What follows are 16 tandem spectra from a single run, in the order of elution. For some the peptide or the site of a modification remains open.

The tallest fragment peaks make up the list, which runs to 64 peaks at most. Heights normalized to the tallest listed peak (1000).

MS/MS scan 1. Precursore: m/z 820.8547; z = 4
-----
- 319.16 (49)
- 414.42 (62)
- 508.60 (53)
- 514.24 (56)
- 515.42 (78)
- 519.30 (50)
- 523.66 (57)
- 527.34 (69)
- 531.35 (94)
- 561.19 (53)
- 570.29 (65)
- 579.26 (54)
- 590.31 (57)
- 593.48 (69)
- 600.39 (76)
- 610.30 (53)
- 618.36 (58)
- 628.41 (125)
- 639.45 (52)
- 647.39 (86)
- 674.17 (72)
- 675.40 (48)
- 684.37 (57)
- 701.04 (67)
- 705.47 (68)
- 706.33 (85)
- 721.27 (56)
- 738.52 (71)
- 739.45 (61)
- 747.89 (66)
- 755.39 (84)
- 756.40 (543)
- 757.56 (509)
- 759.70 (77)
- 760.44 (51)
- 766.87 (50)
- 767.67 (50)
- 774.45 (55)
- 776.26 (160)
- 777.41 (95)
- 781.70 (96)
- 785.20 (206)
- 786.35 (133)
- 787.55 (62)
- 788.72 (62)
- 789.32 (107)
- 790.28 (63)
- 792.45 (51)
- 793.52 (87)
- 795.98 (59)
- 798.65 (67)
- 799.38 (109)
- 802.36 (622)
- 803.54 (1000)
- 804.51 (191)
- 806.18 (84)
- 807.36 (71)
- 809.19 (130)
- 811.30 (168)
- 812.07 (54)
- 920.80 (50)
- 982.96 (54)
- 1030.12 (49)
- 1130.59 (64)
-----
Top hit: unidentified
Neutral mass: 3279.390 Da

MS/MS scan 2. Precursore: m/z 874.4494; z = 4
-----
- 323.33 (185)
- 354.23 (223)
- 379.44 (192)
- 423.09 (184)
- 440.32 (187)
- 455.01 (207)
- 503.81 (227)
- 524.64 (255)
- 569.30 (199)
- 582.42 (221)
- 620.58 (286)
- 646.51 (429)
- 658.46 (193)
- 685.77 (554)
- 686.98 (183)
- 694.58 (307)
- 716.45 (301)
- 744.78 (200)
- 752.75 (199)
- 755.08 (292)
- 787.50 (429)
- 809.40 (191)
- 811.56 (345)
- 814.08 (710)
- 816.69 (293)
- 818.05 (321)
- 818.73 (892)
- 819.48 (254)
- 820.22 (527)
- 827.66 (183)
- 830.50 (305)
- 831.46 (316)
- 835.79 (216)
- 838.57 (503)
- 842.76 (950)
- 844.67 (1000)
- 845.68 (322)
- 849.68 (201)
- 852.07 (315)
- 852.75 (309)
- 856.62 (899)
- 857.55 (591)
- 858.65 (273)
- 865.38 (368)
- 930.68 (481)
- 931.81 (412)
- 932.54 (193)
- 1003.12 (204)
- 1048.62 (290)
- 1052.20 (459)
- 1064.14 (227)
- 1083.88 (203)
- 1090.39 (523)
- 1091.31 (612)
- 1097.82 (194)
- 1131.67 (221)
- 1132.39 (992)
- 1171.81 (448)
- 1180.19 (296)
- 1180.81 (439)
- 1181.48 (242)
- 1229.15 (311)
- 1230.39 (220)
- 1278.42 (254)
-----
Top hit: KPPPAPQQPPPPPAPHPQQHPQQHPQNQAHGK at M+1
Confidence in the match: 20%
Alternatives: KPPPAPQQPPPPPAPHPQQHPQQHPQN(+0.98)QAHGK 20%; KPPPAPQQPPPPPAPHPQQHPQQ(+0.98)HPQNQAHGK 15%; KPPPAPQQPPPPPAPHPQQHPQ(+0.98)QHPQNQAHGK 10%; none of these 35%
Neutral mass: 3493.768 Da (M+1 peak)
Labelled peaks (best match):
323.33 b3 or y3-18
423.09 b8^2
440.32 y8^2
716.45 b7
755.08 y20^3
818.05 b16^2
819.48 y22^3
844.67 b8
845.68 b8+i
852.07 y23^3
930.68 y16^2 or b18^2
1052.20 b29^3
1090.39 y30^3
1097.82 b30^3
1131.67 y20^2
1180.19 y21^2

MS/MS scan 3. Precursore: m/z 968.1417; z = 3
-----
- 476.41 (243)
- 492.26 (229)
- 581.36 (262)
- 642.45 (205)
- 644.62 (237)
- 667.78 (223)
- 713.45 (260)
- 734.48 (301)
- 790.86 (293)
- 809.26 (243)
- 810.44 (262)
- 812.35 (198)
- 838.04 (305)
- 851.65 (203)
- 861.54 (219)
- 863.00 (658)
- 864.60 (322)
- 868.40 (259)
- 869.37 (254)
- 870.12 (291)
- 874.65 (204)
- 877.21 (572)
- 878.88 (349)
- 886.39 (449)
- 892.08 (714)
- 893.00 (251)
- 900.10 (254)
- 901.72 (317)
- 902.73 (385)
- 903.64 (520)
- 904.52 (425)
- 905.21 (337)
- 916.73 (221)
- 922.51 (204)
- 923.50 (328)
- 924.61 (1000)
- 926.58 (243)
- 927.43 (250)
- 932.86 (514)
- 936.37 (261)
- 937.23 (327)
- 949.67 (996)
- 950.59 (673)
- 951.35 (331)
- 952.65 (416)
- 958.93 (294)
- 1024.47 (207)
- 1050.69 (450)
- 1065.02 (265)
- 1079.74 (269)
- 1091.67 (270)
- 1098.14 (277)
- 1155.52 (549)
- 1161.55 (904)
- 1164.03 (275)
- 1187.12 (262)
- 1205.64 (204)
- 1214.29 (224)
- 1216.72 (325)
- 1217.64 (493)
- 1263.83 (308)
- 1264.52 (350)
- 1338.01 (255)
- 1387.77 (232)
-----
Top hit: MPSHQGAEQQQQQHHVFISQVVTEK at M+1
Confidence in the match: 35%
Alternatives: none of these 65%
Neutral mass: 2901.403 Da (M+1 peak)
Labelled peaks:
476.41 y4
581.36 b5
863.00 y22^3
877.21 b15^2
892.08 y23^3
903.64 y8
926.58 b16^2
1050.69 y9
1161.55 y20^2
1164.03 b20^2

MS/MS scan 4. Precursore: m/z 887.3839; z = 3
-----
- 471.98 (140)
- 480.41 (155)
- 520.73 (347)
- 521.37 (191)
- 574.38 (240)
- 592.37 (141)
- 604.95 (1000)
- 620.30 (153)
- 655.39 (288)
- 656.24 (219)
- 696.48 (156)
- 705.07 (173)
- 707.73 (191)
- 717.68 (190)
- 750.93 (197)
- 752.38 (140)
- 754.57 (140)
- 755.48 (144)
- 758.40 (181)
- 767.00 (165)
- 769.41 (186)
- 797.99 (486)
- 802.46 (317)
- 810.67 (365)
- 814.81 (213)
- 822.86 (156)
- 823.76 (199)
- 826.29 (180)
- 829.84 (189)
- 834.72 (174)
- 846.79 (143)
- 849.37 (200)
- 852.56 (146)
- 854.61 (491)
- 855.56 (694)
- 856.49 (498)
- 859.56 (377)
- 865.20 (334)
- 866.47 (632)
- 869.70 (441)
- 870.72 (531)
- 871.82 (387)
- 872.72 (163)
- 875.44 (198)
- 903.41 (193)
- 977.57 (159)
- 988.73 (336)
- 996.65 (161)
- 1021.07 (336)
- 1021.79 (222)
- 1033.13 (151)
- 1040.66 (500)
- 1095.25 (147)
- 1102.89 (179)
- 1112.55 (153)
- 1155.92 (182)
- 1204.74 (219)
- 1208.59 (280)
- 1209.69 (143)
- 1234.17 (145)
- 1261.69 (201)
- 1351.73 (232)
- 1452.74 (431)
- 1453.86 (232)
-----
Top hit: SKETSSPGTDDVFTPAPSDS(+79.97)PSSQR
Confidence in the match: 80%
Alternatives: SKETSSPGTDDVFTPAPS(+79.97)DSPSSQR 5%; none of these 15%
Source protein: Sodium/hydrogen exchanger 1 (SLC9A1, P19634); Residues: 766-790; Neutral mass: 2659.130 Da
Labelled peaks (best match):
520.73 y9^2
574.38 y5
592.37 a6
604.95 y11^2
620.30 b6
655.39 y12^2
758.40 y7-98
854.61 prec-98^3
859.56 b17^2
875.44 b9
1021.07 y19^2
1040.66 y9
1204.74 b12
1208.59 y11
1209.69 y11+i
1351.73 b13
1452.74 b14
1453.86 b14+i

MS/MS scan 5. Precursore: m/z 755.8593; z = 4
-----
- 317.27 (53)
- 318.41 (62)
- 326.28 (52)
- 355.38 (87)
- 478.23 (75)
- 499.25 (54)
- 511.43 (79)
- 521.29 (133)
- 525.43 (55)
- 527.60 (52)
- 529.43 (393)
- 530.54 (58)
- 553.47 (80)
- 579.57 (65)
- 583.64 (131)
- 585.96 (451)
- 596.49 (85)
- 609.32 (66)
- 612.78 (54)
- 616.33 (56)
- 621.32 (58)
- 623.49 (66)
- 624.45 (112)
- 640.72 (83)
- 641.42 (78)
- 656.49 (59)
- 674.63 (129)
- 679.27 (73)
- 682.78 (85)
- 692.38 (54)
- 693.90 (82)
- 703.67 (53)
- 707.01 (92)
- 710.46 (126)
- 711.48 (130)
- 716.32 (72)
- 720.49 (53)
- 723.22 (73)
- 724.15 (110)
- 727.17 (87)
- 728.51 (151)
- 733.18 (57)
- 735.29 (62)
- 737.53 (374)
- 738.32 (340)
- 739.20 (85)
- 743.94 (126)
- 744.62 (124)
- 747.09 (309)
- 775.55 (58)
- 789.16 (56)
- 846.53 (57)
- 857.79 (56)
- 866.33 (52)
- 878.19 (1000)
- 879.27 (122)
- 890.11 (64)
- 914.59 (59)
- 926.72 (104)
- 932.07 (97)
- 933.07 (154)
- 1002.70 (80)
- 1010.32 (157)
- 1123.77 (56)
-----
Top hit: ILQEYQVQYTPQGDSDNGKEN(+0.98)QTVHK
Confidence in the match: 45%
Alternatives: ILQEYQVQYTPQGDSDNGKENQ(+0.98)TVHK 15%; ILQEYQVQYTPQGDSDN(+0.98)GKENQTVHK 15%; none of these 25%
Neutral mass: 3019.408 Da
Labelled peaks (best match):
355.38 b3
521.29 y9^2
553.47 y15^3
585.96 y16^3
710.46 y6-17 or y19-18^3
727.17 y6
878.19 y16^2
1002.70 b8
1010.32 y18^2 or b18-18^2
1123.77 y20^2

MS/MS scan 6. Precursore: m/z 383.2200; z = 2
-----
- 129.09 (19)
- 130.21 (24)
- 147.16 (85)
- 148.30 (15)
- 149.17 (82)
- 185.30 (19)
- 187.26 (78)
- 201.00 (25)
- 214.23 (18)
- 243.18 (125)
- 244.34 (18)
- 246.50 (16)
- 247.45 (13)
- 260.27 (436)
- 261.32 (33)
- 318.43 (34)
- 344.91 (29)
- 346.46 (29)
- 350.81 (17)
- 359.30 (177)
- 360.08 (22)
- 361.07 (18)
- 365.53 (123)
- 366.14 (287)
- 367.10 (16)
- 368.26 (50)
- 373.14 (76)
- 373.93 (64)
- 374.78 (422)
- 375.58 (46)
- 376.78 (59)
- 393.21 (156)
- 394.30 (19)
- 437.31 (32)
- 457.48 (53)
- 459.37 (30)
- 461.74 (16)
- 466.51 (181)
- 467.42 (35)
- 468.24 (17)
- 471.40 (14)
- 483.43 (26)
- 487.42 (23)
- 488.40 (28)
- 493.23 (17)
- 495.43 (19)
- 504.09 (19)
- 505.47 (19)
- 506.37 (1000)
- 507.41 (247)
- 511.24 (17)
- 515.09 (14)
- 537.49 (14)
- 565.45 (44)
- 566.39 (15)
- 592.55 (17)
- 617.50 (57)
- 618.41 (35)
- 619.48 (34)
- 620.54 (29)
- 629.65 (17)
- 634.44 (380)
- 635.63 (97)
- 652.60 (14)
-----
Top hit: FCAALLK
Confidence in the match: 25%
Alternatives: none of these 75%
Neutral mass: 764.425 Da
Labelled peaks:
130.21 y1-17
147.16 y1
243.18 y2-17
260.27 y2
393.21 b4
394.30 b4+i
506.37 b5
507.41 b5+i

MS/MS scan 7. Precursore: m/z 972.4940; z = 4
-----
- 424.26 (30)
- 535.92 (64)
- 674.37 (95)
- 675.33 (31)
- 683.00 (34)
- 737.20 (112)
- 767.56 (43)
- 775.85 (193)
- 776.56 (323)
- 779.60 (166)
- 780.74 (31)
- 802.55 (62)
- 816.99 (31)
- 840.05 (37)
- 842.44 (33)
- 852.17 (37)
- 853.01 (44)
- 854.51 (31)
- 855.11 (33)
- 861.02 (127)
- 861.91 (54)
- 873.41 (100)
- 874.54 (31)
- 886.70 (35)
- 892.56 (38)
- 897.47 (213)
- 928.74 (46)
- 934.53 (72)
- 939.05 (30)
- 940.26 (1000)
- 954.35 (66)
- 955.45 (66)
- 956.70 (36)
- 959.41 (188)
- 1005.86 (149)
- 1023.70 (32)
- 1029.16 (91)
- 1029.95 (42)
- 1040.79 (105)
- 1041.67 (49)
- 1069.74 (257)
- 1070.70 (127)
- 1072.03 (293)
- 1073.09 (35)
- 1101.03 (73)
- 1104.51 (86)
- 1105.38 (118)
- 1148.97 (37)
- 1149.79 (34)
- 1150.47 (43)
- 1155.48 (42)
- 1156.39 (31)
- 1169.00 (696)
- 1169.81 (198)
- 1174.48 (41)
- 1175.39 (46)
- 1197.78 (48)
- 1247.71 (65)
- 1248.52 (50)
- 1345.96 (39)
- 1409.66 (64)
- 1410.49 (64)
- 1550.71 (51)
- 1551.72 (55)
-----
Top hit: RPLEQQQPHHIPTSAPVYQQPQQQPVAQSYGGYK at M+1
Confidence in the match: 80%
Alternatives: none of these 20%
Neutral mass: 3885.947 Da (M+1 peak)
Labelled peaks:
424.26 y4
674.37 y6
675.33 y6+i
683.00 b11^2
737.20 b19^3
775.85 y14^2
779.60 b20^3
802.55 y7
840.05 y15^2
861.02 b15^2
873.41 y8
874.54 y8+i
897.47 b23^3
940.26 b24^3
959.41 b17^2 or b8-18
1029.16 b27^3
1040.79 b18^2
1069.74 y10
1070.70 y10+i
1072.03 b28^3
1104.51 b19^2
1169.00 b20^2
1197.78 y11
1550.71 y14
1551.72 y14+i

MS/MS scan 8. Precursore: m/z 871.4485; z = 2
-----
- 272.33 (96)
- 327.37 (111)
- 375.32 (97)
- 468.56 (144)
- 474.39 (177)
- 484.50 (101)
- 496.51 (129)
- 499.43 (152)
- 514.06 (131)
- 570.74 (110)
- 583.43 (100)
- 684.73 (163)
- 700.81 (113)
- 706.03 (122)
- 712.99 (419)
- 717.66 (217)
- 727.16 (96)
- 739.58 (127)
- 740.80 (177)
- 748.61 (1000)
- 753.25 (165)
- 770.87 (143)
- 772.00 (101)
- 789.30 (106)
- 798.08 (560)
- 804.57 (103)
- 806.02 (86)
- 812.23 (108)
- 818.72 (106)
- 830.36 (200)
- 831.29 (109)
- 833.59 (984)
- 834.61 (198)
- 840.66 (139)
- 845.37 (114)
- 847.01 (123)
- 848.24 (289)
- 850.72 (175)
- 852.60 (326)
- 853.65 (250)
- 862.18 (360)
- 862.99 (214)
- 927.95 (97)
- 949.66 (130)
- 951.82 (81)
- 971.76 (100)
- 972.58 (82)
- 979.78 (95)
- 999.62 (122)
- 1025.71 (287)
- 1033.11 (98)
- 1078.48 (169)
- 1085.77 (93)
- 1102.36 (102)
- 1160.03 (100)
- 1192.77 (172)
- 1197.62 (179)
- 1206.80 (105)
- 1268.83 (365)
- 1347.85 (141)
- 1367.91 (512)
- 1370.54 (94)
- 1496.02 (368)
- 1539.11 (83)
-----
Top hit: LAPITSDPTEATAVGAVE
Confidence in the match: 90%
Theoretical neutral mass: 1740.8782 Da; Source protein: Pyruvate kinase PKM (PKM, P14618); Residues: 401-418; Neutral mass: 1740.882 Da
Labelled peaks:
375.32 y4
468.56 a5
474.39 y5
496.51 b5
583.43 b6
717.66 y8
862.18 prec-18^2
1025.71 b10
1268.83 b13
1347.85 y14
1367.91 b14
1496.02 b16

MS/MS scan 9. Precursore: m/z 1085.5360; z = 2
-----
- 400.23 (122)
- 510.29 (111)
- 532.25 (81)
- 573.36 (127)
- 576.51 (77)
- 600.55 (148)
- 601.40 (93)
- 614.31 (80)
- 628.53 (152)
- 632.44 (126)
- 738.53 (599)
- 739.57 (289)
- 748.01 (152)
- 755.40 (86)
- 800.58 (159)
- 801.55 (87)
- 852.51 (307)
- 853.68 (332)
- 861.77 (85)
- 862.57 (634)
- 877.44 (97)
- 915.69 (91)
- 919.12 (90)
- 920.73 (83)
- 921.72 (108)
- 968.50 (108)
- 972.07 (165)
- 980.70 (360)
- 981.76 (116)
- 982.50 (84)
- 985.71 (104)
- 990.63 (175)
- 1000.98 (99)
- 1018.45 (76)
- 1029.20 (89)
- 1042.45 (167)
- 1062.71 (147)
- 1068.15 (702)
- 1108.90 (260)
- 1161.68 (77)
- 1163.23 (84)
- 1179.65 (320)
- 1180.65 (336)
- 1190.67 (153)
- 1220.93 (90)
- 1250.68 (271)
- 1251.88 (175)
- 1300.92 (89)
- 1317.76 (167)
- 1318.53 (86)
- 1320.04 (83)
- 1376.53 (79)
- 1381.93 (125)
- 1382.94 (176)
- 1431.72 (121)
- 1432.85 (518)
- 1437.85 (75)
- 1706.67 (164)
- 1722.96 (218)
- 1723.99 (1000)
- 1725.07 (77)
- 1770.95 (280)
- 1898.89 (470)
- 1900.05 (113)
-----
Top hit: none found
Neutral mass: 2169.057 Da

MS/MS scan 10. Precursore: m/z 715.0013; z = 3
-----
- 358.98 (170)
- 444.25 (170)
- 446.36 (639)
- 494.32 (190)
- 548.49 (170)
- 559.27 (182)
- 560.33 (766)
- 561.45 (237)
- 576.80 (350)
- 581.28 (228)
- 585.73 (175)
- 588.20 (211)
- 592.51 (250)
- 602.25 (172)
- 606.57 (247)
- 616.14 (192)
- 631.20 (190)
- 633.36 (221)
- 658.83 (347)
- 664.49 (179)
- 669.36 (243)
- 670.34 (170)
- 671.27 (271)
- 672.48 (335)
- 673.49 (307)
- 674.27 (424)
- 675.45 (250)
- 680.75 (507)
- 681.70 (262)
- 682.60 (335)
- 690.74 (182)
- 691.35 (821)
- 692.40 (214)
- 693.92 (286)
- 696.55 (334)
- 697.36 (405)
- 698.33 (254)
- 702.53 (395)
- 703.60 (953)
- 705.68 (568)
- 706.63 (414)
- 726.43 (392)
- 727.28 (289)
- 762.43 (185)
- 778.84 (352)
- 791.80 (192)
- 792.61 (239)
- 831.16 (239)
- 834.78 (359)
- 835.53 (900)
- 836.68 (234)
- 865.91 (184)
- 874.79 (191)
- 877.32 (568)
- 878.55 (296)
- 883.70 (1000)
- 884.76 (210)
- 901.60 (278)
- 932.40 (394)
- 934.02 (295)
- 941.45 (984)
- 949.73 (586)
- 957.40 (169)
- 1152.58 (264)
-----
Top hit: ETFGVNNAVYGIDAMNPSSR at M+1
Confidence in the match: 90%
Theoretical neutral mass: 2140.9848 Da; Source protein: Eukaryotic translation initiation factor 3 subunit J (EIF3J, O75822); Residues: 134-153; Neutral mass: 2141.982 Da (M+1 peak)
Labelled peaks:
446.36 y4
548.49 b10^2
560.33 y5
561.45 y5+i
576.80 b11^2
631.20 b6-17
633.36 b12^2
690.74 y13^2 or b13^2
691.35 y6
692.40 y6+i
726.43 b14^2
762.43 y7 or b7
791.80 b15^2
877.32 y8
932.40 b9
1152.58 b11

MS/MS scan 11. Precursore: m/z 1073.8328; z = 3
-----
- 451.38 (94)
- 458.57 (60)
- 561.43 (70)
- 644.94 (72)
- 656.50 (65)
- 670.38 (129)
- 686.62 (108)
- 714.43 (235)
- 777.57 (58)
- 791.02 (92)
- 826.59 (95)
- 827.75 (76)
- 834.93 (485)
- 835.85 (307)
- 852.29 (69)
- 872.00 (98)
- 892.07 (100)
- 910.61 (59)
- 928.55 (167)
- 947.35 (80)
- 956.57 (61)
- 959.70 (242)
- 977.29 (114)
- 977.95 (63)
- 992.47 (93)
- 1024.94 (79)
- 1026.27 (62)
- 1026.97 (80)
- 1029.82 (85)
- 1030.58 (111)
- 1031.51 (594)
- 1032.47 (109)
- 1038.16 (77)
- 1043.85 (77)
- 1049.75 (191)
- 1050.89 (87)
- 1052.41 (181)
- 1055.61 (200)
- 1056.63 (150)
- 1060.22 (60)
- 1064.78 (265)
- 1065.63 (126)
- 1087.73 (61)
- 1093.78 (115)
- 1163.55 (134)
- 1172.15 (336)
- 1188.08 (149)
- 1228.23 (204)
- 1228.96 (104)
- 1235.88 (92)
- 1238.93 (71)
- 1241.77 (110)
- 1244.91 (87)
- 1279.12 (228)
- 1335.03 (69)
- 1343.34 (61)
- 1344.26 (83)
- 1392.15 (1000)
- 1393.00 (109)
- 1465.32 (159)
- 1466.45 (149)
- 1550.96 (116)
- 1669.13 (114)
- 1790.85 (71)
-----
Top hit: AAM(+15.99)FPETLDEGMQ(+0.98)IPSTQFDAAHPTNVQR
Confidence in the match: 35%
Alternatives: AAM(+15.99)FPETLDEGMQIPSTQFDAAHPTN(+0.98)VQR 10%; AAM(+15.99)FPETLDEGMQIPSTQ(+0.98)FDAAHPTNVQR 10%; none of these 45%
Neutral mass: 3218.477 Da
Labelled peaks (best match):
561.43 b10^2
714.43 y6
777.57 y14-18^2
834.93 y15^2
928.55 y25^3
992.47 b9
1172.15 y21^2
1228.96 y22^2
1279.12 y23^2
1392.15 y25^2

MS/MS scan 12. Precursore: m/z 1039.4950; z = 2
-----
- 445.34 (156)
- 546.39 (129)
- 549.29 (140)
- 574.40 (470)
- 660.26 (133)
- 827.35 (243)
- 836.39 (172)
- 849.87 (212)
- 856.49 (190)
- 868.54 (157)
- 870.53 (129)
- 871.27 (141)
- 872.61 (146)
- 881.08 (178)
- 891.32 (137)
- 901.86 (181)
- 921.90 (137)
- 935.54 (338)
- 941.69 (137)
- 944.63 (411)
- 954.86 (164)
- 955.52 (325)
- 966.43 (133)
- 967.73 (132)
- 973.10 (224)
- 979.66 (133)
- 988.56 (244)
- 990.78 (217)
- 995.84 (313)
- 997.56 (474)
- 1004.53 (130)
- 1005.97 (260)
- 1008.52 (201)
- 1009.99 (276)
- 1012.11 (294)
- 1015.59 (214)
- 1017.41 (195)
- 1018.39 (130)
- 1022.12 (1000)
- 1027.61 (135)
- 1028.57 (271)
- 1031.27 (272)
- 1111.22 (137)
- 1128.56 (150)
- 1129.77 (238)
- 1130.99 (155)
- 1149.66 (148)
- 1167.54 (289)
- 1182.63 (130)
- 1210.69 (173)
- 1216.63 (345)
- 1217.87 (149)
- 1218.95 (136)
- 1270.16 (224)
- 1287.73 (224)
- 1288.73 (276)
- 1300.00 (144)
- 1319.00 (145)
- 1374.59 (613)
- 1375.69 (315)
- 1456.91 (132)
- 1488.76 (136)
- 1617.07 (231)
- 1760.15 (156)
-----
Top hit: QGLYELSASNFELHVAQGD
Confidence in the match: 99%
Theoretical neutral mass: 2076.9752 Da; Source protein: Thioredoxin domain-containing protein 5 (TXNDC5, Q8NBS9); Residues: 189-207; Neutral mass: 2076.975 Da
Labelled peaks:
445.34 b4-17
574.40 b5-17
868.54 y8
944.63 b17^2
1015.59 y9
1129.77 y10
1210.69 b11
1216.63 y11
1287.73 y12
1374.59 y13
1375.69 y13+i
1617.07 y15
1760.15 b16

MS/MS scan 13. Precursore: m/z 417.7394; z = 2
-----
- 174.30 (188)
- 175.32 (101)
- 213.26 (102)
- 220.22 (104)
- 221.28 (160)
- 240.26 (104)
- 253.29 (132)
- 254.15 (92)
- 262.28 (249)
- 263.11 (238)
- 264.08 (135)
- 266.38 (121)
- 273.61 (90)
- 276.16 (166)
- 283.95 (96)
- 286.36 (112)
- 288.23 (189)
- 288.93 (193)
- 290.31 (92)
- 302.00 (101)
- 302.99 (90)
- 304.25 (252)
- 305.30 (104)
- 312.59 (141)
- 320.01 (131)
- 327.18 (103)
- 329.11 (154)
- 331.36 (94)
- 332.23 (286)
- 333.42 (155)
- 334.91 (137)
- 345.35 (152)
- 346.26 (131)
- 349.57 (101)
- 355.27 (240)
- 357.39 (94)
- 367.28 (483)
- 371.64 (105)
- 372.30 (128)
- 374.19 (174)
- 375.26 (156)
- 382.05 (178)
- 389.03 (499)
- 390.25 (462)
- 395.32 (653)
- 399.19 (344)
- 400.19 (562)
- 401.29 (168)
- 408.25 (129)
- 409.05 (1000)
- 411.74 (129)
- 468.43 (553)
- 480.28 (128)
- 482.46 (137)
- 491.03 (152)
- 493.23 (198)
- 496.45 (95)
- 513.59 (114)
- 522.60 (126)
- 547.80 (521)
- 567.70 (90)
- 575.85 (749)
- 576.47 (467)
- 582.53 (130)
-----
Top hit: LGLALNFS
Confidence in the match: 90%
Theoretical neutral mass: 833.4647 Da; Neutral mass: 833.464 Da
Labelled peaks:
253.29 y2
355.27 b4
367.28 y3
409.05 prec-18^2
468.43 b5
480.28 y4
582.53 b6

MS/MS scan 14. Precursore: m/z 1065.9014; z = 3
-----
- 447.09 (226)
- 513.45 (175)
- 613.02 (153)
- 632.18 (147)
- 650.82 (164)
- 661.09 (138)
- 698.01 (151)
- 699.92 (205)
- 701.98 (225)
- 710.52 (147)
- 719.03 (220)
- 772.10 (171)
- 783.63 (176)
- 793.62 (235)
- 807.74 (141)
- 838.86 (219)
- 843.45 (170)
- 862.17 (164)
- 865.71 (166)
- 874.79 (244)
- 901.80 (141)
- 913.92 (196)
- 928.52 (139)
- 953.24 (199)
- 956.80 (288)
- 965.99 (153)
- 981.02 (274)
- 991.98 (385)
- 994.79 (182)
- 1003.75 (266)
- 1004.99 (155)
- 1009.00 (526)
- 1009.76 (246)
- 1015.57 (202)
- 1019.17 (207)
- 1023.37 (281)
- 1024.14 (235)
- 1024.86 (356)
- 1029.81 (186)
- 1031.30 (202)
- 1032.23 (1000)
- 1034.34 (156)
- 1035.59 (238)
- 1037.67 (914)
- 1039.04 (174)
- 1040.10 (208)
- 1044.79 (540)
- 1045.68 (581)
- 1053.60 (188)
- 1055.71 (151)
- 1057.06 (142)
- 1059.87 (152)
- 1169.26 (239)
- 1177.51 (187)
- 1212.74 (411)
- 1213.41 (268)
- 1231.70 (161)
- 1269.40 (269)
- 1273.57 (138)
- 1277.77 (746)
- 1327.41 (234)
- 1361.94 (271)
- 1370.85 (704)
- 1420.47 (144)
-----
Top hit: DLQVSVESQQVQ(+0.98)QVEVEATVKPELTAALR
Confidence in the match: 20%
Alternatives: DLQVSVESQQVQQ(+0.98)VEVEATVKPELTAALR 20%; DLQVSVESQQVQQVEVEATVKPELTAALR at M+1 10%; DLQVSVESQQ(+0.98)VQQVEVEATVKPELTAALR 5%; none of these 45%
Neutral mass: 3194.682 Da
Labelled peaks (best match):
699.92 y13^2
991.98 y18^2
1213.41 y22^2 or b11
1277.77 y23^2
1327.41 y24^2
1370.85 y25^2
1420.47 y26^2

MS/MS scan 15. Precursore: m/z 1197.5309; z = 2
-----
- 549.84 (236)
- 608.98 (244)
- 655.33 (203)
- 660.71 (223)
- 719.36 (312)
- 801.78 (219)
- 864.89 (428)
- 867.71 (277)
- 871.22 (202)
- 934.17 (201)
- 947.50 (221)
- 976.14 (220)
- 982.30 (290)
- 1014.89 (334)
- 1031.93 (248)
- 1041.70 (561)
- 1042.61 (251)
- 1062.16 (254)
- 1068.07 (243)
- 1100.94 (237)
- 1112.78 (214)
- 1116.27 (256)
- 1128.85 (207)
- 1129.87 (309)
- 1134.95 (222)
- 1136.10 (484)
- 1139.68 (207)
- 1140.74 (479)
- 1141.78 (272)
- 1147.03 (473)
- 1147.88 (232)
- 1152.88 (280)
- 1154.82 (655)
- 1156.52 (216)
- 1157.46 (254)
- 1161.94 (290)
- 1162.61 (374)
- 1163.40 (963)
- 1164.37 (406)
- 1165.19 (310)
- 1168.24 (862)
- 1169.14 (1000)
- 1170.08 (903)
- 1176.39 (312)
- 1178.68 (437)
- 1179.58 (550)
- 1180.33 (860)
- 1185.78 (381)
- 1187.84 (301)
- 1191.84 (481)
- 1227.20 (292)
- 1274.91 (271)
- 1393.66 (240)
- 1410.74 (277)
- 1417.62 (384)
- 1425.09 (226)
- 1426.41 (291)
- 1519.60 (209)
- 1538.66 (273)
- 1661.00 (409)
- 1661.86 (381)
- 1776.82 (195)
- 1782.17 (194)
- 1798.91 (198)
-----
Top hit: ELYTLLNENYVEDDDNMFR at M+1
Confidence in the match: 30%
Alternatives: ELYTLLN(+0.98)ENYVEDDDNMFR 15%; none of these 55%
Neutral mass: 2393.047 Da (M+1 peak)
Labelled peaks (best match):
1041.70 y8
1042.61 y8+i
1140.74 y9
1141.78 y9+i
1187.84 prec-18^2
1417.62 y11
1661.00 y13
1661.86 y13+i

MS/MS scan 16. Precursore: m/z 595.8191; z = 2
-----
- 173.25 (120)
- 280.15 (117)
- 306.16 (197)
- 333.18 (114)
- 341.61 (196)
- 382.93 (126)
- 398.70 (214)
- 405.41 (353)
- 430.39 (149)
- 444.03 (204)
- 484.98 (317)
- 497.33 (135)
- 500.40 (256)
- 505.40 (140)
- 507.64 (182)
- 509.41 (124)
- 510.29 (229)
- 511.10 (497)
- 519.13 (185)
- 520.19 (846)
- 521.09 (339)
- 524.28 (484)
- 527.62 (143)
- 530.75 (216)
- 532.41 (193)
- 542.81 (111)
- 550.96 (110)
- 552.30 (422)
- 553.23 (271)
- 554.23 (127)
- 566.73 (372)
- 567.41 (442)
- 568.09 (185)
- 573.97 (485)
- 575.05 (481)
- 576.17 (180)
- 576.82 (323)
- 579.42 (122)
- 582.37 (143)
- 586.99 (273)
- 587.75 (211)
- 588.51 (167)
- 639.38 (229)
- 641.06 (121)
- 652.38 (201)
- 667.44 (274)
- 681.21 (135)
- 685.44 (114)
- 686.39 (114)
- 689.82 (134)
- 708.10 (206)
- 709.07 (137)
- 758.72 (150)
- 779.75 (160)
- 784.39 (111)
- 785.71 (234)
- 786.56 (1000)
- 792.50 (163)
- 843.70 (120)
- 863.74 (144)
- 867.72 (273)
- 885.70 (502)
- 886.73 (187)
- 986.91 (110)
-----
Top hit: ITLPVDFVTAD
Confidence in the match: 98%
Theoretical neutral mass: 1189.6231 Da; Source protein: Phosphoglycerate kinase 1 (PGK1, P00558); Residues: 280-290; Neutral mass: 1189.624 Da
Labelled peaks:
306.16 y3
405.41 y4
524.28 b5
552.30 y5
586.99 prec-18^2
639.38 b6
667.44 y6
786.56 b7
885.70 b8
886.73 b8+i

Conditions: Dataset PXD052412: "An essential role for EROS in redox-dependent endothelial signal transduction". Sampled organism(s): Homo sapiens. Conditions of this sample: strain: HUVEC; material: cells. Proteolysis: trypsin. MS2 spectra: CID, acquired on LTQ Orbitrap Elite. Fragment tolerance: 0.5 m/z.